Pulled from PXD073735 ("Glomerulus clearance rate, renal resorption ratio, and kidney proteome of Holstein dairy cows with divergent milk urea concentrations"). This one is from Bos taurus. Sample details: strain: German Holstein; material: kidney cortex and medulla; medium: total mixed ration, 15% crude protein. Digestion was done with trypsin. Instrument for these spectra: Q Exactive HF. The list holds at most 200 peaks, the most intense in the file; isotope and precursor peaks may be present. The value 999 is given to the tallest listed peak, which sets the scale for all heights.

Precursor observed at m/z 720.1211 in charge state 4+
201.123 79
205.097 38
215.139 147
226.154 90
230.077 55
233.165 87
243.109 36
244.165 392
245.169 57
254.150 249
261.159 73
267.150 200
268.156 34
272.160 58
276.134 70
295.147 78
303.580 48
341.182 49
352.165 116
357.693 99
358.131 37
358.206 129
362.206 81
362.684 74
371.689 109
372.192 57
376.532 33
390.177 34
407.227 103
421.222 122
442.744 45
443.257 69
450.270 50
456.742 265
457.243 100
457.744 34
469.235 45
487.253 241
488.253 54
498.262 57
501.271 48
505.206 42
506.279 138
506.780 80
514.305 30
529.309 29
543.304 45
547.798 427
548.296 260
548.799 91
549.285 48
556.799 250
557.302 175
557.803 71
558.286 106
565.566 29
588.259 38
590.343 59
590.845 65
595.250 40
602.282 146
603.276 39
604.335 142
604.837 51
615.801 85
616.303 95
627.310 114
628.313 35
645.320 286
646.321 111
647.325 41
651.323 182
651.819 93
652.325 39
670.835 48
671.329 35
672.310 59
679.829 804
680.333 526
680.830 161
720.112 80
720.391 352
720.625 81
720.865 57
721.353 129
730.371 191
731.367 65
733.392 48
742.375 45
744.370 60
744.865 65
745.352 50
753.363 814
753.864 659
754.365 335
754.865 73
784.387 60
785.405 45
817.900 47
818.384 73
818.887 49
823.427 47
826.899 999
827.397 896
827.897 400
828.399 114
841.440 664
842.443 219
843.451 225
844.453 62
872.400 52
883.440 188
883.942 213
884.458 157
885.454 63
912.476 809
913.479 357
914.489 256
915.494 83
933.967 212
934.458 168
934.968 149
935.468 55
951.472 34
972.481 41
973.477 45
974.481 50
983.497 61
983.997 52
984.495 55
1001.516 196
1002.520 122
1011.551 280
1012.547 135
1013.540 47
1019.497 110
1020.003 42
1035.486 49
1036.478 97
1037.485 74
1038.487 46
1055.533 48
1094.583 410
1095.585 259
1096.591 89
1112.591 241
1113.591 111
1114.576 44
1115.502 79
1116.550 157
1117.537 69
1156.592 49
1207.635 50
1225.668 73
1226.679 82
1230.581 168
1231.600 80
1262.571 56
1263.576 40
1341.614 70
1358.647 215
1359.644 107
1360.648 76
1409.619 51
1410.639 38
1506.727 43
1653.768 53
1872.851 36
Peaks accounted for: y2 +PK (244.165), y3 +N (358.206), y4 +E (487.253), y5 +D (602.282), y6 +K (730.371), y7 +L (843.451), y9 +SA (1001.516), y9++ (501.271), y10 +D (1116.550), y11 +N (1230.581), y11++ (615.801), y12++ +A (651.323), y13 +G (1358.647), y13++ (679.829), y14++ +F (753.363), y15++ +F (826.899), y16++ +I (883.440), y17++ +T (933.967), y18++ +V (983.497), b5 (443.257), b6 +D (558.286), b7 +S (645.320), b8 +P (742.375), b8++ (371.689), b9 +V (841.440), b9++ (421.222), b10 +A (912.476), b10++ (456.742), b11 +V (1011.551), b11++ (506.279), b12 +T (1112.591), b12++ (556.799), b13 +I (1225.668), y2-H2O (226.154), y3-NH3 (341.182), y4-H2O (469.235), y13-NH3 (1341.614), y15-H2O++ (817.900), y15-NH3++ (818.384), y18-H2O++ (974.481), b7-H2O (627.310), b8-H2O++ (362.684), b9-H2O (823.427), b12-H2O (1094.583), b12-H2O++ (547.798), b13-H2O++ (604.335), b20-H2O++ (973.477), int VT (201.123), int FG (205.097), int TI (215.139), int ND (230.077), int IF-CO (233.165), int GAN (243.109), int AVT-H2O (254.150), int IF (261.159), int AVT (272.160), int FGA (276.134), int FFG (352.165), int TIF (362.206), int FGAN (390.177), y2 isotope (245.169), b8++ isotope (372.192), b10++ isotope (457.243), b10++ 2nd isotope (457.744), y4 isotope (488.253), b11++ isotope (506.780), b12-H2O++ isotope (548.296), b12-H2O++ 2nd isotope (548.799), b12++ isotope (557.302), b12++ 2nd isotope (557.803), b13-H2O++ isotope (604.837), y11++ isotope (616.303), b7-H2O isotope (628.313), b7 isotope (646.321), b7 2nd isotope (647.325), y12++ isotope (651.819), y12++ 2nd isotope (652.325), y13++ isotope (680.333), y13++ 2nd isotope (680.830), y6 isotope (731.367), y14++ isotope (753.864), y14++ 2nd isotope (754.365), y14++ 3rd isotope (754.865), y15-NH3++ isotope (818.887), y15++ isotope (827.397), y15++ 2nd isotope (827.897), y15++ 3rd isotope (828.399), b9 isotope (842.443), y7 isotope (844.453), y16++ isotope (883.942), b10 isotope (913.479), b10 2nd isotope (914.489), b10 3rd isotope (915.494), y18++ isotope (983.997), y18++ 2nd isotope (984.495), y9 isotope (1002.520), b11 isotope (1012.547), b12-H2O isotope (1095.585), b12-H2O 2nd isotope (1096.591), b12 isotope (1113.591), b13 isotope (1226.679), y13 isotope (1359.644), y13 2nd isotope (1360.648)
Top hit: KGSGLDSPVAVTIFFGANDSALKDENPK [0.99]
Molecular formula: C127H201N33O43
Precursor error: -0.1 ppm
Share of listed intensity explained: 81%
From protein: Isoamyl acetate-hydrolyzing esterase 1 homolog (IAH1, Q3SZ16)
Position in protein: 72-99
Precursor neutral mass: 2876.455 Da
Order not shown by the fragments: K1-L5, S20-A21, P27-K28